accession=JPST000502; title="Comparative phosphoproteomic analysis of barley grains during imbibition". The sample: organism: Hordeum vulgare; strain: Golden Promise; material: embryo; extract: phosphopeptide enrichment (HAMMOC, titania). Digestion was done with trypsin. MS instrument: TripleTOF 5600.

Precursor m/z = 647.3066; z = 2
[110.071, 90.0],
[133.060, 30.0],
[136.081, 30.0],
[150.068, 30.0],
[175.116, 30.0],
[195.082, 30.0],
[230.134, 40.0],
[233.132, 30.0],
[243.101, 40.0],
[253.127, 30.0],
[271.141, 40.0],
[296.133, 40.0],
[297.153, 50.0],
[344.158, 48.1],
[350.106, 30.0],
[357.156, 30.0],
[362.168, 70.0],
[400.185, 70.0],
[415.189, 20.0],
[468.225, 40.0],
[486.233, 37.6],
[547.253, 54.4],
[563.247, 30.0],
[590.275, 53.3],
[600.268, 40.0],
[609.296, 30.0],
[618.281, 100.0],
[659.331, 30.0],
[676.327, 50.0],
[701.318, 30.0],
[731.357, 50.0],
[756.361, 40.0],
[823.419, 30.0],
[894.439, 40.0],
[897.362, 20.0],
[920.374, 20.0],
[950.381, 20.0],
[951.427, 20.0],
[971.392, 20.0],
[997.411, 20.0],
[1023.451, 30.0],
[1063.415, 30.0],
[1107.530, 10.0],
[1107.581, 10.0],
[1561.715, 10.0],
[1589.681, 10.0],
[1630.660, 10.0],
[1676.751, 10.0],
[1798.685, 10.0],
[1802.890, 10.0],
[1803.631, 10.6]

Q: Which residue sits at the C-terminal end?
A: Asparagine (N)

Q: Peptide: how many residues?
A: It contains 13 residues.

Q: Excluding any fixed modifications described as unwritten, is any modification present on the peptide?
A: Nope.

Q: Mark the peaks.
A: 133.060 [y1] | 253.127 [b3-H2O] | 271.141 [b3] | 344.158 [y3-H2O] | 362.168 [y3] | 400.185 [b4] | 415.189 [y4-H2O] | 547.253 [y6] | 563.247 [b5] | 600.268 [y7-H2O] | 618.281 [y7] | 676.327 [b6] | 731.357 [y8] | 894.439 [y9]

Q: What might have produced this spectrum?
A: GNVEYIAGGATQN (confidence 99%)

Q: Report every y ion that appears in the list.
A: y1, y3, y6, y7, y8 and y9.

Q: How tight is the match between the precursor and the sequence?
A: The m/z should be 647.3071 in theory, so the error is -0.8 ppm.